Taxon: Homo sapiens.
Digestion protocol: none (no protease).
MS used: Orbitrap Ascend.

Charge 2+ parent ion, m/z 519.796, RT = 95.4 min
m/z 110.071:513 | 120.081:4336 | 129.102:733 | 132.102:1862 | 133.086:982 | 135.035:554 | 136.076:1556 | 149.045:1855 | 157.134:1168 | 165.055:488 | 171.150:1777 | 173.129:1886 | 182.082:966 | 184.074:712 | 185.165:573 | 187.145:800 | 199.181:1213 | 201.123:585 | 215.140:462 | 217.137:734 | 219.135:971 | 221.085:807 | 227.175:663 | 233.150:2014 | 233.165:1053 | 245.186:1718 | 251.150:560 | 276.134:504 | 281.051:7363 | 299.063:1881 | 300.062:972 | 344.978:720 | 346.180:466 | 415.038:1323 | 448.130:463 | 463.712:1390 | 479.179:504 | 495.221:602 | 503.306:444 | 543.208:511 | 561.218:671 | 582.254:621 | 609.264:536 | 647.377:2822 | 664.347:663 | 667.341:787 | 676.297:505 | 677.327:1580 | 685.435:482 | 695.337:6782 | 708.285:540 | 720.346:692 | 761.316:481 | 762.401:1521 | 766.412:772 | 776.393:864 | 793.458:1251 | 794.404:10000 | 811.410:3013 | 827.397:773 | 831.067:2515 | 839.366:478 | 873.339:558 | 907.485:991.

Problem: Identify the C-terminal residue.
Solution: Leucine or isoleucine, i.e. L/I.

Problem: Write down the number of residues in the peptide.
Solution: Residues: 9.

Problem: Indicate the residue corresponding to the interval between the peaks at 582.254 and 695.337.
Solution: The separation is 113.083, consistent with leucine or isoleucine (L/I) at residue mass 113.084.

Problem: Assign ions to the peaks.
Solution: {"110.07": "immonium H", "132.10": "y1", "227.18": "y2-H2O", "245.19": "y2", "251.15": "b2", "495.22": "b4", "582.25": "b5", "667.34": "a6", "677.33": "b6-H2O", "695.34": "b6", "766.41": "a7", "776.39": "b7-H2O", "794.40": "b7", "907.49": "b8"}

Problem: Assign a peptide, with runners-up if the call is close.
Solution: HLDESLVLL (confidence 0.99)